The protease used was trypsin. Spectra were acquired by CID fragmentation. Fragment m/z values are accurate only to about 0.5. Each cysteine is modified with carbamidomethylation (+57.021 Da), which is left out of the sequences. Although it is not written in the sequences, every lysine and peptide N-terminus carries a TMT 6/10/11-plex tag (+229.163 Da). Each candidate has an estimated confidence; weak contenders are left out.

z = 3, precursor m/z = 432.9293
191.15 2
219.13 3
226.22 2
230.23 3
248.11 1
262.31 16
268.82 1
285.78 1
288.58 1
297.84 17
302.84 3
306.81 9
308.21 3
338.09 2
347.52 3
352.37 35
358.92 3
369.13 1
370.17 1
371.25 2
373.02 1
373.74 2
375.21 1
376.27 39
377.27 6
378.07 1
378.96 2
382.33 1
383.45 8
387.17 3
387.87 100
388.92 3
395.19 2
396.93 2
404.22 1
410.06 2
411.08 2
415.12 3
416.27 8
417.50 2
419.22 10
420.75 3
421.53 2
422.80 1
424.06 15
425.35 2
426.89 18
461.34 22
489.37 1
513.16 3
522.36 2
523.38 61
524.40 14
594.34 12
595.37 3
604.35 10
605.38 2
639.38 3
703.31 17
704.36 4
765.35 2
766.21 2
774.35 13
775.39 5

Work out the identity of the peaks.
376.27 → y(1) +K
523.38 → y(2) +F
262.31 → y(2)++
594.34 → y(3) +A
297.84 → y(3)++
604.35 → b(3) +TLC
703.31 → b(4) +V
352.37 → b(4)++
774.35 → b(5) +A
387.87 → b(5)++
461.34 → b(6)++ +F
416.27 → a(2)
377.27 → y(1) iso1
524.40 → y(2) iso1
595.37 → y(3) iso1
605.38 → b(3) iso1
704.36 → b(4) iso1
775.39 → b(5) iso1

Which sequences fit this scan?
TLCVAFK
Confidence: 0.98

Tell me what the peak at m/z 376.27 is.
The peak at m/z 376.27 is y(1): the last residue (K), charge 1+.

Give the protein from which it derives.
Phospholipid-transporting ATPase IG (ATP11C, Q8NB49), residues 598 to 604.

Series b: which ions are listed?
b3, b4, b5 and b6.

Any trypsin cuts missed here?
None present.